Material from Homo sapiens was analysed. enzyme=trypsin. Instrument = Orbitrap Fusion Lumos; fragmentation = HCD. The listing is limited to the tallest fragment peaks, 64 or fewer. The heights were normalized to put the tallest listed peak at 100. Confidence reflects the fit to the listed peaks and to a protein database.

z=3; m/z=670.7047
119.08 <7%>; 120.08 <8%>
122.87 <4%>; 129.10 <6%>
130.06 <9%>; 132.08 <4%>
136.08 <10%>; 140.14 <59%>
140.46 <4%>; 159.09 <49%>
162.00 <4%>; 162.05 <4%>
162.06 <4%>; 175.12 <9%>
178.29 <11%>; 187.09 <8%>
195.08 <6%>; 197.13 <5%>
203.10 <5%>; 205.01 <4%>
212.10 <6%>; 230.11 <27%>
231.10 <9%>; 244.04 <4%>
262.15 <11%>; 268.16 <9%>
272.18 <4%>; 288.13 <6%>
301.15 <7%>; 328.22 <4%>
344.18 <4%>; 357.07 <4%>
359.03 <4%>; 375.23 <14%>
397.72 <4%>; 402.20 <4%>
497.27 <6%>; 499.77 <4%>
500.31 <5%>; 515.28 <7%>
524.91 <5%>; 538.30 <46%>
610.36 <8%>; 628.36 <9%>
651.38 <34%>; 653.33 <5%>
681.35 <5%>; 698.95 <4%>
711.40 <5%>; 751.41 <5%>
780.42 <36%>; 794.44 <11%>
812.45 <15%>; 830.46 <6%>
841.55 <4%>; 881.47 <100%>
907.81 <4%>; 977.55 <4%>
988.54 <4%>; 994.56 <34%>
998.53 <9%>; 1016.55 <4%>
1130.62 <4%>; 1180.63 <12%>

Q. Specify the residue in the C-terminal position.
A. Arginine [R].

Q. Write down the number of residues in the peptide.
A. It has 17 residues.

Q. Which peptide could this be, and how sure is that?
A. TQATLLTTWLTELYLSR
Estimated probability: 99%

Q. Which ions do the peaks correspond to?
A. {"881.47": "y7", "159.09": "imm W", "538.30": "y4", "780.42": "y6", "651.38": "y5", "994.56": "y8", "230.11": "b2", "812.45": "b8-H2O", "375.23": "y3", "1180.63": "y9", "262.15": "y2", "136.08": "imm Y", "231.10": "internal-TE", "175.12": "y1", "628.36": "b6", "998.53": "b9-H2O", "610.36": "b6-H2O", "301.15": "b3", "515.28": "b5", "288.13": "internal-TW", "497.27": "b5-H2O", "212.10": "b2-H2O", "830.46": "b8", "203.10": "internal-TT", "711.40": "b7-H2O", "988.54": "a9", "344.18": "internal-LTE", "1016.55": "b9", "328.22": "internal-TLL", "402.20": "b4"}

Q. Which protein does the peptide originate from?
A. Vacuolar protein sorting-associated protein 18 homolog (VPS18, Q9P253), residues 486 to 502.

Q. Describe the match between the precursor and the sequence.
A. The mass error is +4.4 ppm, as the calculated m/z is 670.7017.

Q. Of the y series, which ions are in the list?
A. y1, y2, y3, y4, y5, y6, y7, y8 and y9.

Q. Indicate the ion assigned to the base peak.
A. m/z: 881.47 | Ion: y7 | Description: the last 7 residues (TELYLSR), charge 1+